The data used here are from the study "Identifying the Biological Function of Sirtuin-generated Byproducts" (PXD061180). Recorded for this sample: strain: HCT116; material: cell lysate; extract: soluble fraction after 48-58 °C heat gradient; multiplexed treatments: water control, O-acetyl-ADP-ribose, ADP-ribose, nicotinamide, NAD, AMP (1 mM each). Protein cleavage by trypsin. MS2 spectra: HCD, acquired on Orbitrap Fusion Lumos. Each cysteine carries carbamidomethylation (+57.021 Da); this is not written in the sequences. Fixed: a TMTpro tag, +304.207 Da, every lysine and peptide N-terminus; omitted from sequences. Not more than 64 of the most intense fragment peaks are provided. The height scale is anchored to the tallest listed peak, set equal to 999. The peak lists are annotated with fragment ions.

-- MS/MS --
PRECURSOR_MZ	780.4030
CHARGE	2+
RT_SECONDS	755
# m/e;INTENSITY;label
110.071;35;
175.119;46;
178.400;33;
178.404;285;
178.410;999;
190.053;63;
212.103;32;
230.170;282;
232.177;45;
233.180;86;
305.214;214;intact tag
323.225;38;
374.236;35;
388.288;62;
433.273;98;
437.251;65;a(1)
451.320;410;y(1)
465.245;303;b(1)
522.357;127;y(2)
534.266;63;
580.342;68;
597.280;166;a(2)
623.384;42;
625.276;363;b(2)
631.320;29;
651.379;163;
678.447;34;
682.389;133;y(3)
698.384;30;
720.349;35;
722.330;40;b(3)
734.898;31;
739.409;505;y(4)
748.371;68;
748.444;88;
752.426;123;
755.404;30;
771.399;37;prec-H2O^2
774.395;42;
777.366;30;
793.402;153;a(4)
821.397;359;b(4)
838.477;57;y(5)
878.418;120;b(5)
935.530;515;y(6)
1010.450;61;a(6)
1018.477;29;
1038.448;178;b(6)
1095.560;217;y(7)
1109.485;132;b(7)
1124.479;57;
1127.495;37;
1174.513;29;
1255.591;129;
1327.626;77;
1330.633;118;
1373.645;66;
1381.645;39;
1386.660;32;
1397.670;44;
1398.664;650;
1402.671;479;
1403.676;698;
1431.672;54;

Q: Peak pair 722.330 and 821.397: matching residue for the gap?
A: The step is 99.067; valine (V) has residue mass 99.068 and matches it.

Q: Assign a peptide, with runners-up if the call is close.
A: CCPVGCAK
ID confidence: very high

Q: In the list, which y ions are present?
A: y1, y2, y3, y4, y5, y6 and y7.